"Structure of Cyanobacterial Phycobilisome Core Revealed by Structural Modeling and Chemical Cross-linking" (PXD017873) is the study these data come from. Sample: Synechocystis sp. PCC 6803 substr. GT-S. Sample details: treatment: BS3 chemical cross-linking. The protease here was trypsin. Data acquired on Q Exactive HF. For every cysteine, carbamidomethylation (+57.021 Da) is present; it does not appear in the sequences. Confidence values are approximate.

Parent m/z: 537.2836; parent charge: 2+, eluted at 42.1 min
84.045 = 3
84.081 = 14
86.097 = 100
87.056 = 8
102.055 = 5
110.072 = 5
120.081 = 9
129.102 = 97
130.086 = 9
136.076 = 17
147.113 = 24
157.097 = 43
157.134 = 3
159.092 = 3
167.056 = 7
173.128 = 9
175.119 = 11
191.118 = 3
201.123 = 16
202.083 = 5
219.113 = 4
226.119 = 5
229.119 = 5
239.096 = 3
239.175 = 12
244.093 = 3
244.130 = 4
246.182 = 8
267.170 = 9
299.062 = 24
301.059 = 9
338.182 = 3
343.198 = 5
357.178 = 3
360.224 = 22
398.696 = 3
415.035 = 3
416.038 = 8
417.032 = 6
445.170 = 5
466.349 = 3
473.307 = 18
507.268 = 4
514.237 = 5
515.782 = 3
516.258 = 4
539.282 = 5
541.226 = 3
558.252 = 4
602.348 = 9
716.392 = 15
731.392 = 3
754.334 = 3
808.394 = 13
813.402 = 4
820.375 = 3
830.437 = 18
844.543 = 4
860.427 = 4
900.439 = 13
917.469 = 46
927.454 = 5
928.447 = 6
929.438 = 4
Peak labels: {"147.113": "y1", "246.182": "y2", "360.224": "y3", "473.307": "y4", "602.348": "y5", "716.392": "y6", "830.437": "y7", "917.469": "y8", "157.097": "b1", "244.130": "b2", "927.454": "b8", "130.086": "y1-NH3", "343.198": "y3-NH3", "813.402": "y7-NH3", "900.439": "y8-NH3", "226.119": "b2-H2O", "129.102": "a1", "202.083": "internal SN", "244.093": "internal NE", "357.178": "internal NEI", "445.170": "internal SNNE", "84.045": "immonium E-H2O", "84.081": "immonium K-NH3", "86.097": "immonium L/I", "87.056": "immonium N", "102.055": "immonium E"}
Suggested sequence: [+43.0058]-LSNNEINVK
ID confidence: good, 85%
Modifications: carbamylation on the N-terminus; Chemical formula: C44H76N14O17; Calculated mass: 1072.5513 Da; Precursor error: +1.3 ppm; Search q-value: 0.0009; From protein: Phycobiliprotein ApcE (apcE, Q55544); Residues: 767-775; Protein's organism: Synechocystis sp.; Order not shown by the fragments: none